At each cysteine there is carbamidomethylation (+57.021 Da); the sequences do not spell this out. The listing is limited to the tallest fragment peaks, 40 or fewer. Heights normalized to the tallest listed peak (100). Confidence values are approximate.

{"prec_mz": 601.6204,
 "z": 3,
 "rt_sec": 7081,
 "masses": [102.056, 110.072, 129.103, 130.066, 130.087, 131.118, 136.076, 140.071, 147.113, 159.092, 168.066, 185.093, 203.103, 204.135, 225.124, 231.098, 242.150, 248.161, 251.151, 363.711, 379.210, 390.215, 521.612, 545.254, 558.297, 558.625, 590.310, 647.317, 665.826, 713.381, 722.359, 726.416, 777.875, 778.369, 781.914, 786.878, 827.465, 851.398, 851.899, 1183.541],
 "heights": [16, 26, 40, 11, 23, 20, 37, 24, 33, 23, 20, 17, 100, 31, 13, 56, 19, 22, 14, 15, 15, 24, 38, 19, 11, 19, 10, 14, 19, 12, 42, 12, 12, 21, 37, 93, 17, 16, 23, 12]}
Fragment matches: 102.056 is immonium E, 129.103 is y1-H2O, 130.087 is y1-NH3, 136.076 is immonium Y, 147.113 is y1, 159.092 is immonium W, 203.103 is a2, 204.135 is y2, 231.098 is b2, 390.215 is y3, 647.317 is y5, 722.359 is y11²⁺, 777.875 is y12-H2O²⁺, 778.369 is y12-NH3²⁺, 786.878 is y12²⁺, 851.398 is y13²⁺, 851.899 is y13²⁺ isotope
Sequences that fit: {"TEESLRNYYEQWGK": "99%"}
Chemical formula: C80H115N21O27 | Precursor mass error: +6.8 ppm | Intensity explained: 59% | Bonds covered: 7 of 13 | Protein match: Heterogeneous nuclear ribonucleoproteins A2/B1 (HNRNPA2B1, P22626) | Precursor neutral mass: 1801.839 Da | Order not shown by the fragments: S4-Y9, E10-Q11

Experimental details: The biological material was derived from Homo sapiens. Conditions of this sample: material: colorectal tissue, microdissected cells (FFPE); clinical group: normal mucosa. Fragmentation by HCD.